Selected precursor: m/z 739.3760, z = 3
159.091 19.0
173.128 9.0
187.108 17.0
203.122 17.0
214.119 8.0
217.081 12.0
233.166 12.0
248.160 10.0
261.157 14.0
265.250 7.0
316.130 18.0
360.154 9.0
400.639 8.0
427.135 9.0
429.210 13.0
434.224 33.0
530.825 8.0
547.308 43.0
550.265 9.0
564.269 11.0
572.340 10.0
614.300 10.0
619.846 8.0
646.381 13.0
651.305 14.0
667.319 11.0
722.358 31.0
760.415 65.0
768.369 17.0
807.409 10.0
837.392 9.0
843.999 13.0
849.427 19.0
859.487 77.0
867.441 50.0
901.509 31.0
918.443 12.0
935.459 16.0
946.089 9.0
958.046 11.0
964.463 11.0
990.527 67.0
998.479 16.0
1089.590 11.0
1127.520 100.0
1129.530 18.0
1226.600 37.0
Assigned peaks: 434.224 = y(4), 547.308 = y(5), 646.381 = y(6), 760.415 = y(7), 859.487 = y(8), 990.527 = y(9), 1089.590 = y(10), 667.319 = b(6), 768.369 = b(7), 867.441 = b(8), 998.479 = b(9), 1127.520 = b(10), 564.269 = b(10)^2, 1226.600 = b(11), 849.427 = b(8)-H2O, 214.119 = internal VN
Leading candidate: VLGMHETVMEVMVNVLGTEK
Conf.: very high
Formula: C95H162N24O30S3
Mass error: +0.5 ppm
Cleavages seen: 11 of 19
Source protein: Ryanodine receptor 3 (Ryr3, A2AGL3)
Location: 2061-2080
Order taken from the database: V1-E6, G17-K20

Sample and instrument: Sample: Mus musculus. Experimental condition: material: brain. Enzymatic digestion was performed using trypsin. Spectra were acquired on Q Exactive.